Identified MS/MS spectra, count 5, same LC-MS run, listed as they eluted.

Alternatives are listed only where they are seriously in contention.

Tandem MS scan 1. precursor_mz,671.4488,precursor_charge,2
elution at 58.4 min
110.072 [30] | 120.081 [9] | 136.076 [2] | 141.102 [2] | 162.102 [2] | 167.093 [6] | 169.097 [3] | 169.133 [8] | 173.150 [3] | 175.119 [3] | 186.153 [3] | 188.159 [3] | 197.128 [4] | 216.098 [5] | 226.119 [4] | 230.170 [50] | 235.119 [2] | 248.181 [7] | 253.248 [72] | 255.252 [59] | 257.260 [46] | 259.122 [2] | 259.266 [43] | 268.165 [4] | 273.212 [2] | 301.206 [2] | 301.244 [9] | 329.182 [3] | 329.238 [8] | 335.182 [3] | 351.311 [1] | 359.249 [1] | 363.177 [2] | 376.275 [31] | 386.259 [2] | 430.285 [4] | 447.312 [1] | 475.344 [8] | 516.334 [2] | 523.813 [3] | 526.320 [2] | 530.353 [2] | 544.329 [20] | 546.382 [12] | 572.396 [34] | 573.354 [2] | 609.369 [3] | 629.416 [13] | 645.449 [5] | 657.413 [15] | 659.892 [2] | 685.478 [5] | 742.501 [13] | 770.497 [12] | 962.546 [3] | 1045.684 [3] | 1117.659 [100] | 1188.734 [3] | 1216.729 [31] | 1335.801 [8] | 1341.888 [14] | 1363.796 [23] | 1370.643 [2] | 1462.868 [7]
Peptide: [+229.1629]-VTNIIPVK[+229.1629] 0.99
PTMs: a TMT 6/10/11-plex tag on the N-terminus and a TMT 6/10/11-plex tag on K8
Elemental formula: C57[13C]8H114N12[15N]2O15
Neutral mass: 1340.883 Da
Peaks accounted for:
110.072 [30] ? | 120.081 [9] ? | 136.076 [2] ? | 141.102 [2] ? | 162.102 [2] ? | 167.093 [6] ? | 169.097 [3] ? | 169.133 [8] ? | 173.150 [3] ? | 175.119 [3] ? | 186.153 [3] ? | 188.159 [3] ? | 197.128 [4] ? | 216.098 [5] ? | 226.119 [4] ? | 230.170 [50] cleaved tag | 235.119 [2] ? | 248.181 [7] ? | 253.248 [72] ? | 255.252 [59] ? | 257.260 [46] ? | 259.122 [2] ? | 259.266 [43] ? | 268.165 [4] ? | 273.212 [2] ? | 301.206 [2] ? | 301.244 [9] a1 | 329.182 [3] ? | 329.238 [8] b1 | 335.182 [3] ? | 351.311 [1] ? | 359.249 [1] y1-NH3 | 363.177 [2] ? | 376.275 [31] y1 | 386.259 [2] ? | 430.285 [4] b2 | 447.312 [1] ? | 475.344 [8] y2 | 516.334 [2] a3 | 523.813 [3] ? | 526.320 [2] b3-H2O | 530.353 [2] ? | 544.329 [20] b3 | 546.382 [12] ? | 572.396 [34] y3 | 573.354 [2] ? | 609.369 [3] ? | 629.416 [13] a4 | 645.449 [5] ? | 657.413 [15] b4 | 659.892 [2] ? | 685.478 [5] y4 | 742.501 [13] a5 | 770.497 [12] b5 | 962.546 [3] ? | 1045.684 [3] ? | 1117.659 [100] ? | 1188.734 [3] ? | 1216.729 [31] ? | 1335.801 [8] ? | 1341.888 [14] precursor | 1363.796 [23] ? | 1370.643 [2] ? | 1462.868 [7] ?

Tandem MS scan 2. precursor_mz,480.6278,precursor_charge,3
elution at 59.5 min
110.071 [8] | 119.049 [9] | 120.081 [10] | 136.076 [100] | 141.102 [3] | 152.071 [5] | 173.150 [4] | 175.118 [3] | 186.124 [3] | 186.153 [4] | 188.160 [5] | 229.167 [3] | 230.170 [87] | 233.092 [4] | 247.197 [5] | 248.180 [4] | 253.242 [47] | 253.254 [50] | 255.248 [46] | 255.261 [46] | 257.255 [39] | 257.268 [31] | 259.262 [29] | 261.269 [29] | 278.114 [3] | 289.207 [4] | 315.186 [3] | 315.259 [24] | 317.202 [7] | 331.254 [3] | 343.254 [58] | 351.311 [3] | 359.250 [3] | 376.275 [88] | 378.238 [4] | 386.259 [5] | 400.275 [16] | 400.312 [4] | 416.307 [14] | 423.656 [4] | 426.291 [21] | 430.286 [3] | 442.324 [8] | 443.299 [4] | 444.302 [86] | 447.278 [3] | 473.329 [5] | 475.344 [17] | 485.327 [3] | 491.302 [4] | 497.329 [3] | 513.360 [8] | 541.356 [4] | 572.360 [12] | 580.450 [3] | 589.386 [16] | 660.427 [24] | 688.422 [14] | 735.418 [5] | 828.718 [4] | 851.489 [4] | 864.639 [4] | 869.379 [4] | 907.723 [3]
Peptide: [+229.1629]-LTPFYNVK[+229.1629] 0.99
PTMs: a TMT 6/10/11-plex tag on the N-terminus and a TMT 6/10/11-plex tag on K8
Elemental formula: C64[13C]8H112N12[15N]2O16
Neutral mass: 1438.862 Da
Peaks accounted for:
110.071 [8] ? | 119.049 [9] ? | 120.081 [10] Imm-F | 136.076 [100] Imm-Y | 141.102 [3] ? | 152.071 [5] ? | 173.150 [4] ? | 175.118 [3] ? | 186.124 [3] ? | 186.153 [4] ? | 188.160 [5] ? | 229.167 [3] ? | 230.170 [87] cleaved tag | 233.092 [4] ? | 247.197 [5] ? | 248.180 [4] ? | 253.242 [47] ? | 253.254 [50] ? | 255.248 [46] ? | 255.261 [46] ? | 257.255 [39] ? | 257.268 [31] ? | 259.262 [29] ? | 261.269 [29] ? | 278.114 [3] YN internal | 289.207 [4] ? | 315.186 [3] ? | 315.259 [24] a1 | 317.202 [7] ? | 331.254 [3] ? | 343.254 [58] b1 | 351.311 [3] ? | 359.250 [3] y1-NH3 | 376.275 [88] y1 | 378.238 [4] ? | 386.259 [5] ? | 400.275 [16] ? | 400.312 [4] ? | 416.307 [14] a2 | 423.656 [4] ? | 426.291 [21] b2-H2O | 430.286 [3] ? | 442.324 [8] ? | 443.299 [4] ? | 444.302 [86] b2 | 447.278 [3] ? | 473.329 [5] ? | 475.344 [17] y2 | 485.327 [3] ? | 491.302 [4] ? | 497.329 [3] ? | 513.360 [8] a3 | 541.356 [4] b3 | 572.360 [12] y3-NH3 | 580.450 [3] ? | 589.386 [16] y3 | 660.427 [24] a4 | 688.422 [14] b4 | 735.418 [5] y4-NH3 | 828.718 [4] ? | 851.489 [4] b5 | 864.639 [4] ? | 869.379 [4] ? | 907.723 [3] ?

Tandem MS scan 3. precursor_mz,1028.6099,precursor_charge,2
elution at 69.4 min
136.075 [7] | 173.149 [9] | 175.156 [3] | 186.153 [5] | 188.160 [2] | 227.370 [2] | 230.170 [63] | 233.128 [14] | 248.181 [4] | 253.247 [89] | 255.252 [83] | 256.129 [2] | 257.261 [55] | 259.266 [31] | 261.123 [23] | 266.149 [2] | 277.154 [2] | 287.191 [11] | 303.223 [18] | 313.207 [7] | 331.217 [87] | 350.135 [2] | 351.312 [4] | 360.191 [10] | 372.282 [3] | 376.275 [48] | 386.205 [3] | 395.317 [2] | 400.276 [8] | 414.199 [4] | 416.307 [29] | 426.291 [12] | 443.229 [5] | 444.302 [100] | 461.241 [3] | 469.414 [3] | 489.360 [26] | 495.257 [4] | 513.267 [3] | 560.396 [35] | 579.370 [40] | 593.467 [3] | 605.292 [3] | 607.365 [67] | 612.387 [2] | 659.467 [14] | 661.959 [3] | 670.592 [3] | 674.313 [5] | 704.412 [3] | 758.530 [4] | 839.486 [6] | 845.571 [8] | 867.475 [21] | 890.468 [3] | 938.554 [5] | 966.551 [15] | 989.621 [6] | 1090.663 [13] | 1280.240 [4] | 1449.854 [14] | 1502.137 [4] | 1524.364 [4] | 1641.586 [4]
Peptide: [+229.1629]-TLYPYVTGSSVVAIK[+229.1629] 0.99
PTMs: a TMT 6/10/11-plex tag on the N-terminus and a TMT 6/10/11-plex tag on K15
Elemental formula: C91[13C]8H160N18[15N]2O26
Neutral mass: 2055.205 Da
Peaks accounted for:
136.075 [7] Imm-Y | 173.149 [9] ? | 175.156 [3] ? | 186.153 [5] ? | 188.160 [2] ? | 227.370 [2] ? | 230.170 [63] cleaved tag | 233.128 [14] YP-CO internal | 248.181 [4] ? | 253.247 [89] ? | 255.252 [83] ? | 256.129 [2] ? | 257.261 [55] ? | 259.266 [31] ? | 261.123 [23] YP internal | 266.149 [2] ? | 277.154 [2] LY internal | 287.191 [11] ? | 303.223 [18] a1 | 313.207 [7] ? | 331.217 [87] b1 | 350.135 [2] ? | 351.312 [4] ? | 360.191 [10] PYV internal | 372.282 [3] ? | 376.275 [48] y1 | 386.205 [3] ? | 395.317 [2] ? | 400.276 [8] ? | 414.199 [4] ? | 416.307 [29] a2 | 426.291 [12] b2-H2O | 443.229 [5] ? | 444.302 [100] b2 | 461.241 [3] PYVT internal | 469.414 [3] ? | 489.360 [26] y2 | 495.257 [4] ? | 513.267 [3] ? | 560.396 [35] y3 | 579.370 [40] a3 | 593.467 [3] ? | 605.292 [3] PYVTGS internal | 607.365 [67] b3 | 612.387 [2] ? | 659.467 [14] y4 | 661.959 [3] ? | 670.592 [3] ? | 674.313 [5] ? | 704.412 [3] b4 | 758.530 [4] y5 | 839.486 [6] a5 | 845.571 [8] y6 | 867.475 [21] b5 | 890.468 [3] ? | 938.554 [5] a6 | 966.551 [15] b6 | 989.621 [6] y8 | 1090.663 [13] y9 | 1280.240 [4] ? | 1449.854 [14] y12 | 1502.137 [4] ? | 1524.364 [4] ? | 1641.586 [4] ?

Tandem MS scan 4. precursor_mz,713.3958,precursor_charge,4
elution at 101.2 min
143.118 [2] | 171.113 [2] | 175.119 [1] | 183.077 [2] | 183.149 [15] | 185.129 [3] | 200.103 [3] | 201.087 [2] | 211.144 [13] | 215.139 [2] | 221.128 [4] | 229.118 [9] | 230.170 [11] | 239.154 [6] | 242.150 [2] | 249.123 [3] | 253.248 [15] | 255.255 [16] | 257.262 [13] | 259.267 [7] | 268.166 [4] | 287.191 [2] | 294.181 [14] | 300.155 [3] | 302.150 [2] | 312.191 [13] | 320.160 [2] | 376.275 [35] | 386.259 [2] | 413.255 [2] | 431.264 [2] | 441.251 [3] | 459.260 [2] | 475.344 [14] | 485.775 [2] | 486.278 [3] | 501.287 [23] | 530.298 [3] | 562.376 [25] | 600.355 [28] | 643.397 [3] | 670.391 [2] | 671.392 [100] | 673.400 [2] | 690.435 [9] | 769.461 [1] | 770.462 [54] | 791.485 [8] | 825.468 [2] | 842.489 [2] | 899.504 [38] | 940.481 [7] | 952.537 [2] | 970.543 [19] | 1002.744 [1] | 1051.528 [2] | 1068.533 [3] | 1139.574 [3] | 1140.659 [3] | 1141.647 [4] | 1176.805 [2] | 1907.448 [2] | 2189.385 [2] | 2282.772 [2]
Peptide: [+229.1629]-GVDVAVEALGLPLTFAQC[+45.9877]TQSVK[+229.1629] 0.90
Neutral mass: 2849.554 Da
Peaks accounted for:
143.118 [2] VA-CO internal | 171.113 [2] VA internal | 175.119 [1] ? | 183.077 [2] EA-H2O internal | 183.149 [15] LP-CO internal | 185.129 [3] AL internal | 200.103 [3] AQ internal | 201.087 [2] EA internal | 211.144 [13] LP internal | 215.139 [2] LT internal | 221.128 [4] TF-CO internal | 229.118 [9] VE internal | 230.170 [11] cleaved tag | 239.154 [6] ? | 242.150 [2] ALG internal | 249.123 [3] TF internal | 253.248 [15] ? | 255.255 [16] ? | 257.262 [13] ? | 259.267 [7] ? | 268.166 [4] GLP internal | 287.191 [2] b1 | 294.181 [14] PLT-H2O internal | 300.155 [3] AVE internal | 302.150 [2] TFA-H2O internal | 312.191 [13] PLT internal | 320.160 [2] TFA internal | 376.275 [35] y1 | 386.259 [2] b2 | 413.255 [2] ? | 431.264 [2] ? | 441.251 [3] ? | 459.260 [2] PLTF internal | 475.344 [14] y2 | 485.775 [2] ? | 486.278 [3] ? | 501.287 [23] b3 | 530.298 [3] PLTFA internal | 562.376 [25] y3 | 600.355 [28] b4 | 643.397 [3] a5 | 670.391 [2] ? | 671.392 [100] b5 | 673.400 [2] ? | 690.435 [9] y4 | 769.461 [1] ? | 770.462 [54] b6 | 791.485 [8] y5 | 825.468 [2] ? | 842.489 [2] ? | 899.504 [38] b7 | 940.481 [7] y6 | 952.537 [2] b8-H2O | 970.543 [19] b8 | 1002.744 [1] ? | 1051.528 [2] ? | 1068.533 [3] y7 | 1139.574 [3] y8 | 1140.659 [3] ? | 1141.647 [4] ? | 1176.805 [2] ? | 1907.448 [2] ? | 2189.385 [2] ? | 2282.772 [2] ?

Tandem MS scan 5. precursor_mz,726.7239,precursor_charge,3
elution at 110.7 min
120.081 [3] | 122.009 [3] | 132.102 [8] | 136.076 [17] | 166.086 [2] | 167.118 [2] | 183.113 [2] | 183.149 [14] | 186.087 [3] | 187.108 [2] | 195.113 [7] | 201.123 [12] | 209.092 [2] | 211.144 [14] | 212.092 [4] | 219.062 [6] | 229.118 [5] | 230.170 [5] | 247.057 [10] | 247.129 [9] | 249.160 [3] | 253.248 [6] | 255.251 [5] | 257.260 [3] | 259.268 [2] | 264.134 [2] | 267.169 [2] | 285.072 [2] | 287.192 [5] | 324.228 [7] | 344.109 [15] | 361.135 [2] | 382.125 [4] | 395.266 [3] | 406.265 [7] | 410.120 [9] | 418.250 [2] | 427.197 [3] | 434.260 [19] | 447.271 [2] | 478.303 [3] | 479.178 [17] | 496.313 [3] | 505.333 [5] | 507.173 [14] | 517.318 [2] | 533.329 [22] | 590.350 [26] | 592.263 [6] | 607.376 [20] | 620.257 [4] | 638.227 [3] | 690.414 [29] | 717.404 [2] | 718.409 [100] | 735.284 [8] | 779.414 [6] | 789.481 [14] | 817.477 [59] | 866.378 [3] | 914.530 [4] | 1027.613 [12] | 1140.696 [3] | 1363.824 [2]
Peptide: [+229.1629]-GFVGQVPLLATPPC[+45.9877]YIDI 0.90
Neutral mass: 2177.150 Da
Peaks accounted for:
120.081 [3] Imm-F | 122.009 [3] ? | 132.102 [8] y1 | 136.076 [17] Imm-Y | 166.086 [2] ? | 167.118 [2] PP-CO internal | 183.113 [2] ? | 183.149 [14] PL-CO internal | 186.087 [3] GQ internal | 187.108 [2] ? | 195.113 [7] PP internal | 201.123 [12] ? | 209.092 [2] ? | 211.144 [14] PL internal | 212.092 [4] ? | 219.062 [6] PC[+45.9877]-CO internal | 229.118 [5] y2-H2O | 230.170 [5] cleaved tag | 247.057 [10] PC[+45.9877] internal | 247.129 [9] y2 | 249.160 [3] ? | 253.248 [6] ? | 255.251 [5] ? | 257.260 [3] ? | 259.268 [2] ? | 264.134 [2] ? | 267.169 [2] ? | 285.072 [2] ? | 287.192 [5] b1 | 324.228 [7] PLL internal | 344.109 [15] PPC[+45.9877] internal | 361.135 [2] ? | 382.125 [4] ? | 395.266 [3] PLLA internal | 406.265 [7] a2 | 410.120 [9] PC[+45.9877]Y internal | 418.250 [2] ? | 427.197 [3] ? | 434.260 [19] b2 | 447.271 [2] ? | 478.303 [3] ? | 479.178 [17] ? | 496.313 [3] PLLAT internal | 505.333 [5] a3 | 507.173 [14] PPC[+45.9877]Y internal | 517.318 [2] ? | 533.329 [22] b3 | 590.350 [26] b4 | 592.263 [6] ? | 607.376 [20] ? | 620.257 [4] PPC[+45.9877]YI internal | 638.227 [3] PC[+45.9877]YID internal | 690.414 [29] a5 | 717.404 [2] ? | 718.409 [100] b5 | 735.284 [8] PPC[+45.9877]YID internal | 779.414 [6] ? | 789.481 [14] a6 | 817.477 [59] b6 | 866.378 [3] y7 | 914.530 [4] b7 | 1027.613 [12] b8 | 1140.696 [3] b9 | 1363.824 [2] ?

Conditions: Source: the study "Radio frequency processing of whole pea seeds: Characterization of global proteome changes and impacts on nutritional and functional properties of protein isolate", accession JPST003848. The biological source of the sample is Lathyrus oleraceus subsp. oleraceus. Conditions of this sample: material: seed protein isolate. Digestion of the proteins employed trypsin. Run on Q Exactive.